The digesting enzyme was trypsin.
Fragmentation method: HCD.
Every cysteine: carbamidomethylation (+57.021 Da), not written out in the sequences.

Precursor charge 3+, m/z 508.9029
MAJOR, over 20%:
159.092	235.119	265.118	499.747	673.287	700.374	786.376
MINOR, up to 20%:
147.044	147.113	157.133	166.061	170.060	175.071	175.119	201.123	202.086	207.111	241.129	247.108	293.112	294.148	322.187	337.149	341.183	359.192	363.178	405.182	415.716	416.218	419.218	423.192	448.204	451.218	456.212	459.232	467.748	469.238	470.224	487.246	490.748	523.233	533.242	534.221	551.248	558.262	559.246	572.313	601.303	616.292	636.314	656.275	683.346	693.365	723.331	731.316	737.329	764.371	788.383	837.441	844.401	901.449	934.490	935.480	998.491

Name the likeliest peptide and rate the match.
YEAYPHQLSGGM[Oxidation]R
Certainty: 99%

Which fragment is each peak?
a2 at 265.118; y7-CH4SO at 700.374; y9^2 at 499.747; y8^2 at 451.218; y5-CH4SO at 459.232; y7 at 764.371; y6-CH4SO at 572.313; y9-CH4SO at 934.490; b2 at 293.112; y9-CH4SO^2 at 467.748; y8-CH4SO^2 at 419.218; y6 at 636.314; y5 at 523.233; y9 at 998.491; y8 at 901.449; y1 at 175.119; y9-H2O^2 at 490.748

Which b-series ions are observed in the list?
b2.

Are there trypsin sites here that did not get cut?
No, none.

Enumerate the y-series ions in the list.
y1, y5, y6, y7, y8 and y9.

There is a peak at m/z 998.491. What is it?
It is y9 at m/z 998.491: the last 9 residues (PHQLSGGMR), charge 1+.